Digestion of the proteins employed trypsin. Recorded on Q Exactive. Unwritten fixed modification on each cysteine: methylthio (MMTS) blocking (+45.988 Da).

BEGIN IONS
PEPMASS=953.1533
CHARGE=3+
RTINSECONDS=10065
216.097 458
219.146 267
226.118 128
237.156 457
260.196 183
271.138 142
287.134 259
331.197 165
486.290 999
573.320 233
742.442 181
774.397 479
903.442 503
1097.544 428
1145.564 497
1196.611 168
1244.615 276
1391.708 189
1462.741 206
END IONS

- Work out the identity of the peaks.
  260.196 (y2+ +LK); 486.290 (y4+ +PE); 573.320 (y5+ +S); 774.397 (y7+ +NS); 903.442 (y8+ +E); 1145.564 (y10+ +EL); 1391.708 (y12+ +FV); 1462.741 (y13+ +A); 216.097 (b2+ +SQ); 287.134 (b3+ +A); 1097.544 (b10+); 1196.611 (b11+ +V); 271.138 (internal AQA)

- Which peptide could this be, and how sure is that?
  1. SQAPTELELQVAQAFVELENSSPELK [99%]

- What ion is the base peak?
  The ion observed at m/z 486.290 is y4+. It represents the last 4 residues (PELK), charge 1+.

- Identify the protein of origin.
  Small ribosomal subunit protein eS7A (RPS7A, P26786), residues 10 to 35.

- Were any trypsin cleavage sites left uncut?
  Count: 0.

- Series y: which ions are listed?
  y2, y4, y5, y7, y8, y10, y12 and y13.